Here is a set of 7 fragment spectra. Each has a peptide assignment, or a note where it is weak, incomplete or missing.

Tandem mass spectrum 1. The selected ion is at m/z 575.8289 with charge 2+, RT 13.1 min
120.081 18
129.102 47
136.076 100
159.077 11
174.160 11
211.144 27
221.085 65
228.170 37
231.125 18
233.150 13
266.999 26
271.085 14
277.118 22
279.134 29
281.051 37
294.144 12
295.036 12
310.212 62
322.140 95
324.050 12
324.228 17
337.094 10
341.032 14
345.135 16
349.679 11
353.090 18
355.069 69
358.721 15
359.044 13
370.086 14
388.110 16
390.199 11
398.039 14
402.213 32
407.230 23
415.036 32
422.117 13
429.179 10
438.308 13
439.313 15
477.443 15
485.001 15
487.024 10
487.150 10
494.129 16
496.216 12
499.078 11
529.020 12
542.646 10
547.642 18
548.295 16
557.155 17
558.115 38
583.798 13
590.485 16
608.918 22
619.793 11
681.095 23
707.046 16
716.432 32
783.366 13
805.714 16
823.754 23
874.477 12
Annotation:
- y2 +PY, 279.13
- y3 +K, 407.23
- y6 +PLV, 716.43
- y6²⁺, 358.72
- b2 +TG, 159.08
- b3 +Y, 322.14
- y3-NH3, 390.20
- a3, 294.14
- internal PLV, 310.21
- internal LPL, 324.23
- internal PLVK, 438.31
- imm(Y), 136.08
Candidates, best first: {"TGYLPLVKPY": "secure"}
Cleavages seen: 5 of 9
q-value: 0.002
Precursor neutral mass: 1149.643 Da
Stretches of unproven order: T1-G2, P5-V7, P9-Y10

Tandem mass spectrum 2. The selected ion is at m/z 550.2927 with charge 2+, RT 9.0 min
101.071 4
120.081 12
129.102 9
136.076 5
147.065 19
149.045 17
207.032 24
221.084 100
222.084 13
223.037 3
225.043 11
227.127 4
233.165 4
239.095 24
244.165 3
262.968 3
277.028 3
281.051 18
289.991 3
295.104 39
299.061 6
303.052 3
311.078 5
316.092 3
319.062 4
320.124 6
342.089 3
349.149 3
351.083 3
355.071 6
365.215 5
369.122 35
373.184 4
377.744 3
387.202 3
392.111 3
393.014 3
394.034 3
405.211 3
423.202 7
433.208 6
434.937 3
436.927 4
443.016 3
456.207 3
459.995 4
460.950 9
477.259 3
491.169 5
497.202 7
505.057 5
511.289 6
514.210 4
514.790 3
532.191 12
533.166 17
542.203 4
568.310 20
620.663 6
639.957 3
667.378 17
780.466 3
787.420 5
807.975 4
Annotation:
- y2 +PK, 244.17
- y5 +PP(ox)G, 511.29
- y6 +G, 568.31
- y7 +V, 667.38
- y8 +L, 780.47
- b3 +GDF, 320.12
- b4 +L, 433.21
- y1-H2O, 129.10
- a4, 405.21
- imm(F), 120.08
Candidates, best first: {"GDFLVGPP(ox)GPK": "outside chance"}
Precursor neutral mass: 1098.571 Da

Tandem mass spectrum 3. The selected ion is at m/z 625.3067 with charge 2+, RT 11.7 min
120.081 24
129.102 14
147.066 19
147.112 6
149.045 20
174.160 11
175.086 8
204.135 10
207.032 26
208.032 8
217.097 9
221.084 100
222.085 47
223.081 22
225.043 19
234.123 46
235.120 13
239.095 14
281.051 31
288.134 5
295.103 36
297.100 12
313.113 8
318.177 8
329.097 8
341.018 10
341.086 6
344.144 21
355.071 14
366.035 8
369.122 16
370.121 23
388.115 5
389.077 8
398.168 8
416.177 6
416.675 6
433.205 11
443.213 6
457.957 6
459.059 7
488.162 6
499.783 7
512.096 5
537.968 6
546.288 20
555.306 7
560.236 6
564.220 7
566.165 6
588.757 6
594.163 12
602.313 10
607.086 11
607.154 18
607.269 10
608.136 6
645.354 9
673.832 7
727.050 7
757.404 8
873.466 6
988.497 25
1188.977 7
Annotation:
- y1 +K, 147.11
- y2 +G, 204.14
- y3 +N, 318.18
- y4 +N(deam), 433.21
- y5 +I, 546.29
- y6 +V, 645.35
- y8 +DL, 873.47
- y9 +D, 988.50
- y1-H2O, 129.10
- y4-NH3, 416.18
- a2, 234.12
- imm(F), 120.08
Candidates, best first: {"NFDDLVIN(deam)NGK": "favoured", "NFDDLVINN(deam)GK": "outside chance"}
Precursor neutral mass: 1248.599 Da

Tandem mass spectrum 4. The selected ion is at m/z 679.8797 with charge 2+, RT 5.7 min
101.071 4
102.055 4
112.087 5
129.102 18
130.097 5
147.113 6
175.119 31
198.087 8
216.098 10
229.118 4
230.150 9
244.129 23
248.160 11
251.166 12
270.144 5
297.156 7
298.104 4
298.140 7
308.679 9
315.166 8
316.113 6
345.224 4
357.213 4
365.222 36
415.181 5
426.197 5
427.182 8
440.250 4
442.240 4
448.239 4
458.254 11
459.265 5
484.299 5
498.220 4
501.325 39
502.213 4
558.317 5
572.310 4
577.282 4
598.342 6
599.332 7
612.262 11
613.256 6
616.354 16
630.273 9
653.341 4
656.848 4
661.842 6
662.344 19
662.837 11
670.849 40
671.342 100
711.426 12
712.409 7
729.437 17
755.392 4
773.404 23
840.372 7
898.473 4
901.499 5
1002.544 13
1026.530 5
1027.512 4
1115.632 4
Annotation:
- y1 +K, 147.11
- y2 +T, 248.16
- y4 +AE, 448.24
- y5 +E, 577.28
- y7 +PV, 773.40
- y8 +K, 901.50
- y9 +T, 1002.54
- y10 +L, 1115.63
- y10²⁺, 558.32
- b3 +SGV, 244.13
- b4 +L, 357.21
- y1-H2O, 129.10
- y2-H2O, 230.15
- y7-H2O, 755.39
- b5-H2O, 440.25
- imm(E), 102.06
Candidates, best first: {"SGVLTKPVEAETK": "secure"}
Cleavages seen: 8 of 12
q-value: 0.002
Precursor neutral mass: 1357.745 Da
Stretches of unproven order: S1-V3, P7-V8, A10-E11

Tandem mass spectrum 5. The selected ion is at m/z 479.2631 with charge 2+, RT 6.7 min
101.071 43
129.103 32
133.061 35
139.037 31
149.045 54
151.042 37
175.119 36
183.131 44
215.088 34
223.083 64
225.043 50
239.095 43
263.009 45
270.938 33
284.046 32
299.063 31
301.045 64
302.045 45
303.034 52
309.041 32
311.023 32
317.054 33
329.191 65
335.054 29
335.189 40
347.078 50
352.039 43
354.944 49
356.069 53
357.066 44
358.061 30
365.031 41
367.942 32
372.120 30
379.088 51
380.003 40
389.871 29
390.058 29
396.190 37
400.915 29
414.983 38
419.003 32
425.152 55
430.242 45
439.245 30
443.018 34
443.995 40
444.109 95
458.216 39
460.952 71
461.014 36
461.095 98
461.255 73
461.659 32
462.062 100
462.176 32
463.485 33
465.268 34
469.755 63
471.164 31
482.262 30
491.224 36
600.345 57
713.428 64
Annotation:
- y1 +R, 175.12
- y3 +PG, 329.19
- y4 +T, 430.24
- y6 +GL, 600.35
- y7 +L, 713.43
- b4-H2O, 396.19
- a1, 101.07
- precursor-H2O²⁺, 469.76
Candidates, best first: {"QDLGLTPGR selected as M+1": "favoured"}
Precursor neutral mass: 956.512 Da (M+1 peak)

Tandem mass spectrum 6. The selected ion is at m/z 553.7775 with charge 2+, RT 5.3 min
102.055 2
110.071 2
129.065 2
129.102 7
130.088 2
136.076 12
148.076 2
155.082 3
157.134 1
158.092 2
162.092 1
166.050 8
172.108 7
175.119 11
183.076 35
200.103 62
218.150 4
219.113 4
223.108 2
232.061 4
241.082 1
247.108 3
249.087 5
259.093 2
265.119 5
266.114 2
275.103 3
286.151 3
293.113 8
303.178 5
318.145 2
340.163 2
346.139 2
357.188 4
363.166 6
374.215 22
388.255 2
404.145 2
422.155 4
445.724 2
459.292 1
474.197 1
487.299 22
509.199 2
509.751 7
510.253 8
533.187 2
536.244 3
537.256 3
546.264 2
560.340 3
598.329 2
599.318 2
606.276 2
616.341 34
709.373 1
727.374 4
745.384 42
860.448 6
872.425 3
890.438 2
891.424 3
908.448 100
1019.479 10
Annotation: -
Candidates, best first: no reliable match
Precursor neutral mass: 1105.540 Da

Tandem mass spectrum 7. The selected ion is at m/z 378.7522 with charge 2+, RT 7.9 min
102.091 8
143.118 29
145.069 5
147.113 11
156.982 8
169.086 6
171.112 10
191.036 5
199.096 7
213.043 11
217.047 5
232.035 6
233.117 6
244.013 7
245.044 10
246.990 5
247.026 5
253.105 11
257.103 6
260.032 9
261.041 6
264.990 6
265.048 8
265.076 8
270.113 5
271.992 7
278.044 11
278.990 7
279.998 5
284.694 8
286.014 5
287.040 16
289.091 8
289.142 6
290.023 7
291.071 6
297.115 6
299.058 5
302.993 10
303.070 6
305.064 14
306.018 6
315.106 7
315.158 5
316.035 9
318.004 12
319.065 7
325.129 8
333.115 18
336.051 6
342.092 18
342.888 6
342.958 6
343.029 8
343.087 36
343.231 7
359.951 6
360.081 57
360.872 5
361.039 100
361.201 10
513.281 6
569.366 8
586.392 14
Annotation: -
Candidates, best first: unassigned
Precursor neutral mass: 755.490 Da

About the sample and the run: Sample source (organism): Drosophila melanogaster. Sample conditions: material: cells. The enzyme used for digestion was trypsin. Instrument = Q Exactive HF; fragmentation = HCD.